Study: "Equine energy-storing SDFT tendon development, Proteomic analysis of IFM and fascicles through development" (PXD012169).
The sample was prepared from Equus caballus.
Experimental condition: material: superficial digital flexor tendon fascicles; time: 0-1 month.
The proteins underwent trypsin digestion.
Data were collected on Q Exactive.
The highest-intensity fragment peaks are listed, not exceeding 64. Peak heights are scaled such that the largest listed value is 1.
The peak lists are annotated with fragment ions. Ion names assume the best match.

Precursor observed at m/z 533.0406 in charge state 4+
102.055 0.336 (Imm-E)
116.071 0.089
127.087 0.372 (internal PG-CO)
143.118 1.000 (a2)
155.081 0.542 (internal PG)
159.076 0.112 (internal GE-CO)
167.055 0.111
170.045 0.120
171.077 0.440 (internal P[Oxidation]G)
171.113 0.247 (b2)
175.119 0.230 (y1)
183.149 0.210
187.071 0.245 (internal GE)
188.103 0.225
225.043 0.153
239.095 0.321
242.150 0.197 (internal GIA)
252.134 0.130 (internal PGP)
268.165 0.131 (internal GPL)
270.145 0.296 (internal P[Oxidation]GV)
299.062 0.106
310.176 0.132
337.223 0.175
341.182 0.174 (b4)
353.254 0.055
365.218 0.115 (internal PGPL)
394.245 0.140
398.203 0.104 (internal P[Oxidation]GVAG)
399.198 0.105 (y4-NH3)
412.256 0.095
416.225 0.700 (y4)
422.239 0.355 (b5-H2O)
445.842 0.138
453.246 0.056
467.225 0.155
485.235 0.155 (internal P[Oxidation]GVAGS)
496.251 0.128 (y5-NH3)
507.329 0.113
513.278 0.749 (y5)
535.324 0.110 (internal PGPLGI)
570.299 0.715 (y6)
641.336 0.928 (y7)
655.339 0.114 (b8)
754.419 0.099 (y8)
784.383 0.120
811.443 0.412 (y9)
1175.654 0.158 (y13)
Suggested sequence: GLP[Oxidation]GVAGSLGEPGPLGIAGPP[Oxidation]GAR (35%)
Precursor neutral mass: 2128.133 Da